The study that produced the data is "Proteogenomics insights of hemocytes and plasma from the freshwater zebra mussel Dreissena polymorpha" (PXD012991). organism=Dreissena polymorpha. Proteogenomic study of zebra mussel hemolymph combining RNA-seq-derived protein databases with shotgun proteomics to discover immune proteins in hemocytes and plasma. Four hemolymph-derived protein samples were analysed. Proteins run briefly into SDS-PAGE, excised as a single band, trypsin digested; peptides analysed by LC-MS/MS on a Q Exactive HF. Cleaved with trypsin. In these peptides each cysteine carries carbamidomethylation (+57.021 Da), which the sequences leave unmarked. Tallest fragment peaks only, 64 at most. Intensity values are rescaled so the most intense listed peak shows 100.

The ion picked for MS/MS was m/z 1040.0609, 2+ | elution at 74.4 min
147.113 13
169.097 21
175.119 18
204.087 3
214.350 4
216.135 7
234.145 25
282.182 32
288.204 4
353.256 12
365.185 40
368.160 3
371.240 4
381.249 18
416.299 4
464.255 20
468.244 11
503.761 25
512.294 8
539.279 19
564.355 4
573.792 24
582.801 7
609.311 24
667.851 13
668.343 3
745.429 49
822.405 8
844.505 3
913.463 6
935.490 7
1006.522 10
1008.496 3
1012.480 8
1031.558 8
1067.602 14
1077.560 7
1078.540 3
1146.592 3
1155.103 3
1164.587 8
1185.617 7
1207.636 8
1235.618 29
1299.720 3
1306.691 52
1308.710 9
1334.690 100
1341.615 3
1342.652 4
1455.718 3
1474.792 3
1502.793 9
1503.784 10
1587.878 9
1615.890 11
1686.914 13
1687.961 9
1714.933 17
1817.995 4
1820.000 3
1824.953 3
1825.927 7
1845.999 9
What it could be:
  RYALCSALAASAVPALVMSK	0.99
PTMs: only the fixed ones
Formula: C91H155N25O26S2
Explained intensity: 75%
Protein: Large ribosomal subunit protein uL4 C-terminal domain-containing protein (DPMN_106586, A0A9D4QJX5)
Position in protein: 119-138
Residues whose order the peaks leave open: R1-A7, P14-A15
Explained peaks: y(1) 147.113, internal PA 169.097, y(2)-H2O 216.135, y(2) 234.145, internal PAL 282.182, y(3) 365.185, internal VPAL 381.249, y(4) 464.255, internal PALVM 512.294, b(10)++ 539.279, b(11)-H2O++ 573.792, b(11)++ 582.801, b(12)-H2O++ 609.311, b(13)++ 667.851, y(7) 745.429, b(7) 822.405, y(8) 844.505, b(8) 935.490, b(9) 1006.522, precursor-NH3++ 1031.558, b(10) 1077.560, b(11)-H2O 1146.592, b(11) 1164.587, a(12) 1207.636, b(12) 1235.618, a(13) 1306.691, b(13) 1334.690, a(15) 1474.792, b(15) 1502.793, a(16) 1587.878, b(16) 1615.890, b(17) 1714.933, a(18) 1817.995, b(18) 1845.999